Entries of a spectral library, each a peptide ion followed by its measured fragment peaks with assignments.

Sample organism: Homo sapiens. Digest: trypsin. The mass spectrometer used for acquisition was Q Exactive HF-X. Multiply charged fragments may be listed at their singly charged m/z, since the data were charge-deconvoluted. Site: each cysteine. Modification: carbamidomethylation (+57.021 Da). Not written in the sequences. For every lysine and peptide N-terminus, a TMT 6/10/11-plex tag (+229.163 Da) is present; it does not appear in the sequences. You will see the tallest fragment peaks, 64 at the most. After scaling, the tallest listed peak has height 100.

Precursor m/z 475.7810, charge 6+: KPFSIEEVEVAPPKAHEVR
[
1162.688 (int. 100) y8
918.580 (int. 71) b4
1065.635 (int. 51) y7
1233.725 (int. 31) y9
890.585 (int. 27) a4
1160.707 (int. 25) b6
1289.749 (int. 24) b7
1031.664 (int. 24) b5
1003.669 (int. 21) a5
831.548 (int. 20) b3
201.123 (int. 18) internal SI
900.570 (int. 18) b4-H2O
102.055 (int. 16) imm. E
587.427 (int. 14) b1
230.170 (int. 13) cleaved tag
803.553 (int. 11) a3
110.071 (int. 11) imm. H
229.118 (int. 10) internal EV
274.187 (int. 9) y2
183.113 (int. 9) internal SI-H2O
1132.710 (int. 7) a6
1641.989 (int. 7)
376.275 (int. 7)
1261.753 (int. 6) a7
175.119 (int. 6) y1
1332.791 (int. 6) y10
1461.835 (int. 5) y11
1006.568 (int. 5)
368.156 (int. 5)
621.307 (int. 5)
1443.823 (int. 4) y11-H2O
239.114 (int. 4)
211.107 (int. 4) internal EV-H2O
1145.661 (int. 4) y8-NH3
889.509 (int. 4) internal PPKAHE
141.102 (int. 3)
239.094 (int. 3)
120.081 (int. 3) imm. F
968.582 (int. 3) y6
340.150 (int. 3) internal EEV-H2O
241.082 (int. 3) internal EE-H2O
447.312 (int. 3)
299.061 (int. 3)
248.180 (int. 3)
611.324 (int. 3) y5
467.224 (int. 3)
403.229 (int. 2) y3
552.370 (int. 2) internal PPK
280.220 (int. 2)
492.264 (int. 2)
259.092 (int. 2) internal EE
540.288 (int. 2) y4
518.990 (int. 2)
136.076 (int. 2)
432.311 (int. 2)
792.456 (int. 2) internal PKAHE
295.103 (int. 2)
225.042 (int. 2)
358.160 (int. 2) internal EEV
173.128 (int. 2) internal SI-CO
406.325 (int. 2)
369.122 (int. 2)
152.056 (int. 2)
167.055 (int. 1)
]
Confidence: confident

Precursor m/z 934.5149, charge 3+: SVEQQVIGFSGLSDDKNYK
[
2801.530 (int. 100) parent
1010.641 (int. 30) y4
801.431 (int. 24) b5
230.170 (int. 21) cleaved tag
2643.400 (int. 21)
900.500 (int. 18) b6
1125.667 (int. 18) y5
2783.513 (int. 17)
1788.955 (int. 17) y12
545.314 (int. 13) b3
1902.038 (int. 13) y13
2647.408 (int. 12)
2627.384 (int. 11)
673.373 (int. 10) b4
1584.864 (int. 9) y10
1013.583 (int. 8) b7
376.276 (int. 8) y1
1327.725 (int. 7) y7
416.271 (int. 7) b2
317.202 (int. 7) b1
1070.604 (int. 5) b8
1497.831 (int. 5) y9
2001.104 (int. 4) y14
1240.694 (int. 4) y6
773.436 (int. 4) a5
653.382 (int. 3) y3
388.276 (int. 3) a2
539.339 (int. 3) y2
1731.937 (int. 3) y11
853.513 (int. 3)
517.318 (int. 3) a3
1633.838 (int. 3)
120.081 (int. 2) imm. F
1791.893 (int. 2) b15
872.506 (int. 2) a6
289.206 (int. 2) a1
176.160 (int. 2)
173.150 (int. 2)
2386.263 (int. 2) y17
337.190 (int. 2)
1631.829 (int. 2)
2607.385 (int. 2)
1676.867 (int. 2) b14
1440.810 (int. 2) y8
2263.195 (int. 2) b17
101.071 (int. 2) imm. Q
240.098 (int. 2)
1217.671 (int. 2) b9
690.400 (int. 1)
186.153 (int. 1)
257.125 (int. 1) internal QQ
1287.689 (int. 1) b10-NH3
852.517 (int. 1)
2571.374 (int. 1)
645.378 (int. 1) a4
856.521 (int. 1)
368.156 (int. 1)
1305.705 (int. 1)
155.126 (int. 1)
1108.641 (int. 1) y5-NH3
1744.905 (int. 1)
188.160 (int. 1)
1902.022 (int. 1)
110.071 (int. 1)
]
Confidence: confident

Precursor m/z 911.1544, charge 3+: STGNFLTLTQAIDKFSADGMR
[
2731.445 (int. 100) parent
363.181 (int. 54) y3
2575.324 (int. 41)
1140.604 (int. 33) y8
230.170 (int. 30) cleaved tag
736.384 (int. 18) b5
950.515 (int. 16) b7
2369.275 (int. 15) b18
175.119 (int. 15) y1
1359.700 (int. 14)
589.314 (int. 14) b4
1675.816 (int. 13)
849.467 (int. 12) b6
2714.428 (int. 11)
1228.662 (int. 10)
932.502 (int. 9) b7-H2O
914.506 (int. 8)
120.081 (int. 8) imm. F
2558.302 (int. 7)
1439.745 (int. 7) y11
1659.820 (int. 7)
1081.594 (int. 7)
2687.426 (int. 7)
213.094 (int. 7)
2556.302 (int. 6)
1255.629 (int. 6) y9
708.388 (int. 6) a5
1881.934 (int. 5)
1668.851 (int. 5) y13
317.202 (int. 5) b1
1368.713 (int. 5) y10
395.247 (int. 5)
1560.775 (int. 5)
1164.641 (int. 5) b9
110.071 (int. 5)
2079.035 (int. 4)
207.124 (int. 4)
376.276 (int. 4)
778.430 (int. 4)
1781.936 (int. 4) y14
235.119 (int. 4)
1063.600 (int. 4) b8
1045.585 (int. 3) b8-H2O
783.345 (int. 3) y7
418.250 (int. 3) b2
1908.922 (int. 3)
2502.280 (int. 3)
636.277 (int. 3) y6
329.238 (int. 3)
1175.583 (int. 3)
475.272 (int. 3) b3
1865.920 (int. 3)
173.150 (int. 3)
985.482 (int. 3)
159.092 (int. 3)
425.238 (int. 3)
1611.813 (int. 3)
1545.775 (int. 3)
1591.851 (int. 3) b13
213.085 (int. 3)
1949.106 (int. 2) b14
215.139 (int. 2) internal LT
158.092 (int. 2) y1-NH3
1074.540 (int. 2)
]
Confidence: confident

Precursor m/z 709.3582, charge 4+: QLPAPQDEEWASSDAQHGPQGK
[
639.403 (int. 100) b4
715.431 (int. 66) y5
471.313 (int. 52) b2
852.489 (int. 50) y6
159.092 (int. 48) imm. W
341.145 (int. 35) internal PQD
658.409 (int. 34) y4
1340.676 (int. 33) y11
1417.809 (int. 28)
1411.714 (int. 26) y12
358.228 (int. 24) b1
230.170 (int. 20) cleaved tag
110.071 (int. 19) imm. H
433.297 (int. 18) y2
226.118 (int. 17) internal PQ
611.409 (int. 17) a4
1237.626 (int. 17) b9
1597.792 (int. 13) y13
470.188 (int. 13) internal PQDE
376.275 (int. 12) y1
1253.644 (int. 11) y10
1051.585 (int. 11) y8
568.366 (int. 11) b3
115.087 (int. 10)
2125.122 (int. 9)
599.231 (int. 8) internal PQDEE
979.543 (int. 8) b7
113.115 (int. 7)
864.516 (int. 7) b6
645.414 (int. 7)
245.077 (int. 7) internal DE
1277.661 (int. 7)
963.521 (int. 6) y7-NH3
1322.657 (int. 6) y11-H2O
1393.697 (int. 6) y12-H2O
361.135 (int. 6) internal ASSD
2319.243 (int. 5)
1384.775 (int. 5)
443.318 (int. 5) a2
1166.611 (int. 5) y9
374.119 (int. 5) internal DEE
572.351 (int. 5)
195.088 (int. 5) internal HG
132.081 (int. 4)
1423.706 (int. 4) b10
1108.584 (int. 4) b8
330.233 (int. 4) a1
1571.942 (int. 4)
324.119 (int. 4)
344.213 (int. 4)
561.356 (int. 4) y3
175.119 (int. 4)
626.253 (int. 4)
217.082 (int. 3) internal DE-CO
198.124 (int. 3) internal PQ-CO
1074.561 (int. 3)
1726.835 (int. 3) y14
1580.770 (int. 3) y13-NH3
101.071 (int. 3) imm. Q
102.055 (int. 3) imm. E
697.290 (int. 3)
290.098 (int. 3) internal SSD
244.093 (int. 3) internal QD
442.193 (int. 3)
]
Confidence: confident

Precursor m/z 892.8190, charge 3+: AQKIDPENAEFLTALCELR
[
1014.635 (int. 100) b5
1662.813 (int. 25) y14
230.170 (int. 14) cleaved tag
2676.444 (int. 13) parent
857.509 (int. 12)
1554.853 (int. 11) b10
2519.317 (int. 8)
1194.603 (int. 7)
1306.686 (int. 7)
1122.596 (int. 6) y9
862.444 (int. 6) y7
1354.774 (int. 6) b8
288.203 (int. 5) y2
1701.920 (int. 5) b11
786.523 (int. 5) b3
175.119 (int. 5) y1
1240.730 (int. 5) b7
376.275 (int. 4)
433.297 (int. 4)
1425.811 (int. 4) b9
975.527 (int. 4) y8
942.650 (int. 3)
120.081 (int. 3) imm. F
871.612 (int. 3) a4
110.071 (int. 3)
856.511 (int. 3)
899.607 (int. 3) b4
2503.288 (int. 3)
761.397 (int. 3) y6
1436.718 (int. 3) y12
764.411 (int. 3)
1322.675 (int. 2) y11
301.206 (int. 2) b1
429.265 (int. 2) b2
916.634 (int. 2)
1251.640 (int. 2) y10
2659.417 (int. 2)
677.366 (int. 2)
1212.736 (int. 2) a7
379.768 (int. 2)
1644.799 (int. 2) y14-H2O
248.180 (int. 2)
548.323 (int. 1)
785.472 (int. 1)
540.785 (int. 1)
1766.967 (int. 1)
136.076 (int. 1)
158.092 (int. 1) y1-NH3
690.359 (int. 1) y5
879.486 (int. 1)
908.008 (int. 1) b12++
1397.812 (int. 1) a9
628.395 (int. 1)
589.294 (int. 1)
138.055 (int. 1)
904.495 (int. 1)
383.706 (int. 1)
577.275 (int. 1) y4
477.323 (int. 1)
541.227 (int. 1) internal PENAE
213.087 (int. 1) internal DP
]
Confidence: confident